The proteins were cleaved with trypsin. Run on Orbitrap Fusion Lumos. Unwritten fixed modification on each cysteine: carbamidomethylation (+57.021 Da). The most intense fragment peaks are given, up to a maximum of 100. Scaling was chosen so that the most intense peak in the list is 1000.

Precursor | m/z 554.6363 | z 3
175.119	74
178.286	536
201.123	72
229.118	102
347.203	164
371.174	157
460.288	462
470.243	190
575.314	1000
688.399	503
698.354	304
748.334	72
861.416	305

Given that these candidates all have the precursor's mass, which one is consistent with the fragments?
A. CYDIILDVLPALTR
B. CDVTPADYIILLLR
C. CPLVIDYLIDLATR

CPLVIDYLIDLATR, option C. The counts of b and y ions that match are 2 for A, 1 for B and 9 for C.

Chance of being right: 0.99
Annotation: y1+ (175.119), int ID-CO (201.123), int ID (229.118), y3+ (347.203), b3+ (371.174), y4+ (460.288), b4+ (470.243), y5+ (575.314), y6+ (688.399), b6+ (698.354), b7+ (861.416)